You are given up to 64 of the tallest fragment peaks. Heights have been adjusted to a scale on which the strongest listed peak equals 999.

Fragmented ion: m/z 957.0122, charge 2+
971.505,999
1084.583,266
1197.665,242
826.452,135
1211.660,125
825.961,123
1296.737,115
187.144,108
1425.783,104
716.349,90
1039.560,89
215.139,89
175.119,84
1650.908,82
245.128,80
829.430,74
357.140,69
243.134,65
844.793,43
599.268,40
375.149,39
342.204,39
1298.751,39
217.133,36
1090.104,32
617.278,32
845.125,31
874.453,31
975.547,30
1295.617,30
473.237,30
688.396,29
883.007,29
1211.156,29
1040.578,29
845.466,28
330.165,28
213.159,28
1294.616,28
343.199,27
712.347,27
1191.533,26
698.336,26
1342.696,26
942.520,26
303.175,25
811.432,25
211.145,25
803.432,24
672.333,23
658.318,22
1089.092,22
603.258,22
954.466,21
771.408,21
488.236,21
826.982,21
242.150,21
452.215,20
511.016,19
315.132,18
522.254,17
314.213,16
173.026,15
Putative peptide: ASSEIEVLLPGYTHLQR
Certainty: 99%
Theoretical neutral mass: 1912.0054 Da | Error: +2.3 ppm | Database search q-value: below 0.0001 | From protein: Argininosuccinate lyase (NEMVEDRAFT_v1g172052, A7SM51) | Position in protein: 130-146 | Species: Nematostella vectensis | Measured neutral mass: 1912.010 Da | Order not shown by the fragments: A1-E4, G11-L15
Peaks accounted for: 175.12 y1 +R, 303.18 y2 +Q, 874.45 y7, 971.51 y8 +P, 1084.58 y9 +L, 1197.67 y10 +L, 1296.74 y11 +V, 1425.78 y12 +E, 375.15 b4, 488.24 b5 +I, 617.28 b6 +E, 716.35 b7 +V, 829.43 b8 +L, 942.52 b9 +L, 1039.56 b10 +P, 954.47 y8-NH3, 1650.91 y14-NH3, 825.96 y14-NH3 2+, 357.14 b4-H2O, 599.27 b6-H2O, 698.34 b7-H2O, 811.43 b8-H2O, 1342.70 b13-H2O, 211.15 internal LP, 213.16 internal VL, 215.14 internal EI-CO, 242.15 internal LQ, 243.13 internal EI, 330.17 internal SEI, 342.20 internal IEV

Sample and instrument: The material is from Nematostella vectensis. Proteolysis: trypsin. Mass spectrometer: Q Exactive. Fragmentation method: HCD.